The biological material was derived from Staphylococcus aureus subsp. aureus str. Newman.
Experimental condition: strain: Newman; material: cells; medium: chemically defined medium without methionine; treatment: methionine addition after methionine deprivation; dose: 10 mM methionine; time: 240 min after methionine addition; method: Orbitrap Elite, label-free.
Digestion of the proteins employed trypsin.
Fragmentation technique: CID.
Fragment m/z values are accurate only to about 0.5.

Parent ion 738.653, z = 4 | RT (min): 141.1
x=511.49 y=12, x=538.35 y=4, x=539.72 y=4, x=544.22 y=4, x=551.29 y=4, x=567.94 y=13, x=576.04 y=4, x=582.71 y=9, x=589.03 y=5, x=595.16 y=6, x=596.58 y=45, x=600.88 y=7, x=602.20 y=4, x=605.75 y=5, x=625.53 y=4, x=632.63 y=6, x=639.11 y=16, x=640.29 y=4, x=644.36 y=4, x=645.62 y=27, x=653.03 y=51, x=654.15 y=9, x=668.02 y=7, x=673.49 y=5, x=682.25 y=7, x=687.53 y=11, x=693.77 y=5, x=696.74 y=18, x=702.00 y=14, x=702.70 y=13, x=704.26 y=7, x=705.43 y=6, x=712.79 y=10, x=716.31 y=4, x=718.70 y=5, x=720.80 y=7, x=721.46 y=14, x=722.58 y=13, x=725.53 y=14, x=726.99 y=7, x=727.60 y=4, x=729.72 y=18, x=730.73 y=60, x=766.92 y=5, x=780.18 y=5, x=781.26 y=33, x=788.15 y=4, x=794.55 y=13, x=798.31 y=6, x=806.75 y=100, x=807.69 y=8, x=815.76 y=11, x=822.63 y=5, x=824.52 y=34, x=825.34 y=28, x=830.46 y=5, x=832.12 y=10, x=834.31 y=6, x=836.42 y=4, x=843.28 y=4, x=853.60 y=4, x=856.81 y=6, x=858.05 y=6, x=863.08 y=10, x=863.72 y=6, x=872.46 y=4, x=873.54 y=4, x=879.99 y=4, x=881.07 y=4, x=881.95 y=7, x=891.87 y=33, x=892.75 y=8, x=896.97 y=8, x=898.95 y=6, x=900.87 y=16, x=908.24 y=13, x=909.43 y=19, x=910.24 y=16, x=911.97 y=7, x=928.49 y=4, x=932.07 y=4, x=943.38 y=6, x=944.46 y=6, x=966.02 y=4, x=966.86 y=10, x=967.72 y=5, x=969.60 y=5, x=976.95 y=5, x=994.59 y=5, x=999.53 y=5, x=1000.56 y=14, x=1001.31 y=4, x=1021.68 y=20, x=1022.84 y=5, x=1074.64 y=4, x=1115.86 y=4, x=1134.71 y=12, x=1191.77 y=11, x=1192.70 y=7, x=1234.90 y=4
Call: (+57.02)-LGFKEMEEIGLSTGLPLVLHGGTGIPTK
Certainty: outside chance
Alternatives: LGFK(+57.02)EMEEIGLSTGLPLVLHGGTGIPTK (outside chance); LGFKEM(+57.02)EEIGLSTGLPLVLHGGTGIPTK (outside chance)
The peaks do not settle the modification site.
Measured neutral mass: 2950.583 Da
What each peak is (best match): 673.49 [y7], 645.62 [y13²⁺], 702.00 [y14²⁺], 781.26 [y16²⁺], 824.52 [y17²⁺], 909.43 [y19²⁺], 511.49 [b8²⁺], 1134.71 [b9], 567.94 [b9²⁺], 596.58 [b10²⁺], 653.03 [b11²⁺], 832.12 [b15²⁺], 687.53 [y21³⁺ or b12-H2O²⁺], 730.73 [y15²⁺ or y22³⁺], 1021.68 [y21-H2O²⁺ or b8]